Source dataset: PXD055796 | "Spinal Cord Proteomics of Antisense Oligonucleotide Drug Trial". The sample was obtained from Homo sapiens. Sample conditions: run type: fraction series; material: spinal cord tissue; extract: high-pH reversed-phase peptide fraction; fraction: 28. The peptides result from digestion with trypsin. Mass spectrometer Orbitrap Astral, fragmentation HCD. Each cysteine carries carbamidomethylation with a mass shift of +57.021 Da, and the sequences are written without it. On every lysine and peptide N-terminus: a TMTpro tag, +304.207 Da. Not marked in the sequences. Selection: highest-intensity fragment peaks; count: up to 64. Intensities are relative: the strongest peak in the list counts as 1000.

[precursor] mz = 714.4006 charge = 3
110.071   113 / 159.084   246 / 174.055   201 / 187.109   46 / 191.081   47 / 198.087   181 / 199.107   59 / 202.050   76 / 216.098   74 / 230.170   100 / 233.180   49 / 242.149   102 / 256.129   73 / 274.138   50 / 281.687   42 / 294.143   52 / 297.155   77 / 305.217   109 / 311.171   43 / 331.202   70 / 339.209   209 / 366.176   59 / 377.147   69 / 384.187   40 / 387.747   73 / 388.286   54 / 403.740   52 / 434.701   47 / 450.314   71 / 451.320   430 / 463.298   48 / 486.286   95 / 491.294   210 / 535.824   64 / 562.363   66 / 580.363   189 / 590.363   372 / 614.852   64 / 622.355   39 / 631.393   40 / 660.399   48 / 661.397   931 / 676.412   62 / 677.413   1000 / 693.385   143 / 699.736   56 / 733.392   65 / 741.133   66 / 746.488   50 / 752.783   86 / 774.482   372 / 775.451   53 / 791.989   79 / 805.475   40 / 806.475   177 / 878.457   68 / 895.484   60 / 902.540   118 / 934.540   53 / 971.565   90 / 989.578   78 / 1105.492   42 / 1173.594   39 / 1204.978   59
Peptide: WVAIQSVSAW(diox)PEK 0.90
PTMs: dioxidation on W10 | Chemical formula: C87[13C]14H155N19[15N]4O27 | Theoretical neutral mass: 2140.1814 Da | Explained intensity: 63% | Cleavages seen: 10 of 12 | Source protein: Cytosolic non-specific dipeptidase (CNDP2, Q96KP4) | Residues: 25-37 | Observed mass: 2140.180 Da
Labelled peaks: 677.413 -> y3, 661.397 -> b3, 451.320 -> y1, 590.363 -> b2, 774.482 -> b4, 491.294 -> b1, 339.209 -> y3^2, 580.363 -> y2, 198.087 -> internal-QS-H2O, 902.540 -> b5, 305.217 -> tag ion, 242.149 -> internal-IQ, 971.565 -> b6-H2O, 989.578 -> b6, 216.098 -> internal-QS, 256.129 -> internal-SVS-H2O, 377.147 -> internal-SAW(diox), 878.457 -> y4-NH3, 562.363 -> a2, 895.484 -> y4, 746.488 -> a4, 274.138 -> internal-SVS, 463.298 -> a1, 187.109 -> internal-SV